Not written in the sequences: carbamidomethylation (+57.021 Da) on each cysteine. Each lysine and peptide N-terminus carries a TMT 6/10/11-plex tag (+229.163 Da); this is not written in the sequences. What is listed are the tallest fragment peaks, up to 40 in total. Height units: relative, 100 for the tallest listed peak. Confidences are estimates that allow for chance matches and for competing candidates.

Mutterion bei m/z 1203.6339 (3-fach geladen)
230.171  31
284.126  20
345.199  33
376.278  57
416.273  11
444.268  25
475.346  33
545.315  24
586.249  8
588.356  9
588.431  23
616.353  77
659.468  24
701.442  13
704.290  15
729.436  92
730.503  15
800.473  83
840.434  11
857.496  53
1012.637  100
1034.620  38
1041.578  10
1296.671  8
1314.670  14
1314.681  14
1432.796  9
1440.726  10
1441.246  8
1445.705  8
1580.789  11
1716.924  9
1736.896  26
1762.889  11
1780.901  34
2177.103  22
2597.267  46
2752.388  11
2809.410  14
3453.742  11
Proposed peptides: unknown

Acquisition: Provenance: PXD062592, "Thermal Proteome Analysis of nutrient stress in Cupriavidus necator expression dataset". Organism(s): Cupriavidus necator H16. Sample conditions: strain: H16; material: cells. Digest: trypsin. The mass spectrometer used for acquisition was Q Exactive. These are deconvoluted peaks, so an ion of higher charge, the precursor included, can appear at its 1+ m/z.